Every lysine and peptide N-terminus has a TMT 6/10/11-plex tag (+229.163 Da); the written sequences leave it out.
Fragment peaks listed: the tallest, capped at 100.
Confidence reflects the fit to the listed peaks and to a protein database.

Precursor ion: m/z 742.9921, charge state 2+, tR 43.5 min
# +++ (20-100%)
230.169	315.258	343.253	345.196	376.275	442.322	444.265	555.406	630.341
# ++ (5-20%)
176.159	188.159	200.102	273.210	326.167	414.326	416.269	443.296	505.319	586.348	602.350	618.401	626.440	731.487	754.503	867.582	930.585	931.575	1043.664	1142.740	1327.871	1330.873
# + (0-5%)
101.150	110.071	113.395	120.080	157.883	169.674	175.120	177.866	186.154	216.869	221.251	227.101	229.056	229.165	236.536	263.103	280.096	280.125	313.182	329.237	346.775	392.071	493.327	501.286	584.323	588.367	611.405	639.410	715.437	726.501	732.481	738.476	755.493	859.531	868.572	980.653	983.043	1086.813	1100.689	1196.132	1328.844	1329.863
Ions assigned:
376.275,y1
505.319,y2
618.401,y3
731.487,y4
859.531,y5
930.585,y6
1043.664,y7
1142.740,y8
343.253,b1
442.322,b2
555.406,b3
626.440,b4
754.503,b5
867.582,b6
980.653,b7
315.258,a1
414.326,a2
726.501,a5
230.169,whole tag
Proposed sequence: LVIAQLLEK
P(correct): 90%
Share of listed intensity explained: 53%
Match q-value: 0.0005
Measured neutral mass: 1483.970 Da

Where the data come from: TMT-labelled peptides; LC-MS/MS with Top10 HCD, isolation window 2, stepped collision energy 45, 60 min gradient. The protein sample was treated with trypsin for digestion. The spectra were recorded with HCD fragmentation.